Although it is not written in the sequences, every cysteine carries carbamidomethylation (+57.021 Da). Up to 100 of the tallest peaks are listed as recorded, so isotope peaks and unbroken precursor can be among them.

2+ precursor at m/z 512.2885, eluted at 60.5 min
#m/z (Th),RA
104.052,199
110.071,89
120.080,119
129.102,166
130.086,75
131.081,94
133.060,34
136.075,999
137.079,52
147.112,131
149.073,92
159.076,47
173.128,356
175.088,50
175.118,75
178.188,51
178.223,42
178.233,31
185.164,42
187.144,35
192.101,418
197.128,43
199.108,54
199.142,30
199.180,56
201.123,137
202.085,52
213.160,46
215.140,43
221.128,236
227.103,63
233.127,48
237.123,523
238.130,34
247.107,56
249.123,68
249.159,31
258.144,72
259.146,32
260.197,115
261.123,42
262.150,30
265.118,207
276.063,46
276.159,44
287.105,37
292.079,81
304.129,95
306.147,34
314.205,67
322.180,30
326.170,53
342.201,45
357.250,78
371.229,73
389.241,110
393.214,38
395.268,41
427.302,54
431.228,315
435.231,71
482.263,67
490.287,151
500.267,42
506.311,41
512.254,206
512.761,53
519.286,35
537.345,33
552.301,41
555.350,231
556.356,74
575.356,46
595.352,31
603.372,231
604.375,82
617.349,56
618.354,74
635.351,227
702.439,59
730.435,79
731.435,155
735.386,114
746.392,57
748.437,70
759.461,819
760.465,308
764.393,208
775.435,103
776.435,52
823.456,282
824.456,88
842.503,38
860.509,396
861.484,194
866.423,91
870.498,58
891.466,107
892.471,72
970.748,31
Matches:
- YTGVLTELK (confidence 99%)
Modified residues: none | Chemical formula: C47H78N10O15 | Error: -2.3 ppm | Bond coverage: 8 of 8 | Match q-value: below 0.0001 | Protein: Glycine dehydrogenase (decarboxylating), mitochondrial (GLDC, P23378) | Position in protein: 239-247 | Organism: Homo sapiens | Measured neutral mass: 1022.562 Da | Residues the ladder does not order: none
Peak identities: 136.075 -> Y immonium; 759.461 -> y7; 237.123 -> a2; 860.509 -> y8; 760.465 -> y7 iso1; 603.372 -> y5; 265.118 -> b2; 129.102 -> y1-18; 490.287 -> y4; 147.112 -> y1; 260.197 -> y2; 389.241 -> y3; 304.129 -> b3-18; 131.081 -> TG-28 internal; 604.375 -> y5 iso1; 130.086 -> y1-17; 371.229 -> y3-18; 258.144 -> TGV internal; 314.205 -> VLT internal; 702.439 -> y6; 247.107 -> b2-18; 137.079 -> Y immonium iso1; 159.076 -> TG internal; 213.160 -> VL internal; 197.128 -> LT-18 internal; 215.140 -> LT internal; 185.164 -> VL-28 internal; 842.503 -> y8-18; 187.144 -> LT-28 internal

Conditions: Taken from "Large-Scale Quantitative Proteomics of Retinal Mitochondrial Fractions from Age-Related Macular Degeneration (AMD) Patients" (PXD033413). The sample was obtained from Homo sapiens. Recorded for this sample: material: retinal pigment epithelium, organelle-enriched fraction; clinical group: no AMD (Minnesota Grading System stage 1). Digest: trypsin. The measurements were made on Orbitrap Fusion Lumos.